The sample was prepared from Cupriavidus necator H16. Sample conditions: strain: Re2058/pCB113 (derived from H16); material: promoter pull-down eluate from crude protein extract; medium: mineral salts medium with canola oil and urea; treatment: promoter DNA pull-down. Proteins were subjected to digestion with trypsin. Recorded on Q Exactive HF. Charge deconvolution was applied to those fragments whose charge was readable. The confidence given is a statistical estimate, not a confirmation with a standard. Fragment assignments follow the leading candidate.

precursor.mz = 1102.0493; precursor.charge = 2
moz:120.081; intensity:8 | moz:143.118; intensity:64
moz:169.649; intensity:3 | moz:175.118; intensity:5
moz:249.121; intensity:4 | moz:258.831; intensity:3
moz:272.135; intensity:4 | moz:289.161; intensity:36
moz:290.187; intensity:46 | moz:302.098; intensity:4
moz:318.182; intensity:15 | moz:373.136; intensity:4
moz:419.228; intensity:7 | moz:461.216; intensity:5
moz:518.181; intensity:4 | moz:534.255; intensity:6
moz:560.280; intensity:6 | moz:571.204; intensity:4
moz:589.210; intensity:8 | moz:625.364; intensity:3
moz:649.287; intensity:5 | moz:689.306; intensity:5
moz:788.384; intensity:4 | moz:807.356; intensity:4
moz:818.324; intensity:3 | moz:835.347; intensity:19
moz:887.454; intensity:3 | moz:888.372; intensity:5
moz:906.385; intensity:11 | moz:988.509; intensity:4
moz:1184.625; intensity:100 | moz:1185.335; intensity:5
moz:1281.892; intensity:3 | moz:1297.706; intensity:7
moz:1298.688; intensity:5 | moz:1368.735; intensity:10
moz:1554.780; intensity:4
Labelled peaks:
imm(F): 120.08
a1: 143.12
y1: 175.12
internal FT: 249.12
y2-NH3: 272.14
y2: 289.16
a2: 290.19
internal DGE: 302.10
b2: 318.18
internal DGEA: 373.14
b3: 419.23
y4: 461.22
b4: 534.26
y5: 560.28
b5: 649.29
y7: 788.38
a7: 807.36
b7: 835.35
y8: 887.45
b8-H2O: 888.37
b8: 906.39
y9: 988.51
y11: 1184.63
y12: 1297.71
y13: 1368.74
Match: (+57.02)-IFTDDGEAIPVTVVEVGDNR (medium)
Precursor neutral mass: 2202.084 Da